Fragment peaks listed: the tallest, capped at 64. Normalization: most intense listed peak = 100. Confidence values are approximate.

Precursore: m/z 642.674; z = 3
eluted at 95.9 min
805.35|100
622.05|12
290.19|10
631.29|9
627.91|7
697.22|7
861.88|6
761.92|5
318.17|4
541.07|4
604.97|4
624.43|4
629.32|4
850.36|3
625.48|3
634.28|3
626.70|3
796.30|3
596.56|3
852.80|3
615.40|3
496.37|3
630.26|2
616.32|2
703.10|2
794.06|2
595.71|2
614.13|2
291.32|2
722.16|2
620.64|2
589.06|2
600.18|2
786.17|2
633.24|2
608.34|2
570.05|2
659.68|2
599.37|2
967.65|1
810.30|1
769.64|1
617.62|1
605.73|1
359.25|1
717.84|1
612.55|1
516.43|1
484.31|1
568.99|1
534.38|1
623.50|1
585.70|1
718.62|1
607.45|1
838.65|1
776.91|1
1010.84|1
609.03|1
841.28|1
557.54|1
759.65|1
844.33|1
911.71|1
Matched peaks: y4 496.37 | y9++ 541.07 | y10++ +Q 604.97 | y12++ +LA 697.22 | y14++ +SE 805.35 | b2 +[Carbamidomethyl]-FL 318.17 | y11-H2O++ 631.29 | b5-H2O 629.32 | a2 290.19
Best candidate: [Carbamidomethyl]-FLSELAQLEENVHLAR [favoured]

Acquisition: The sample originates from Mus musculus. Enzyme used for proteolysis: trypsin. For these measurements the instrument was LTQ Orbitrap Elite. Fragment tolerance: 0.5 m/z.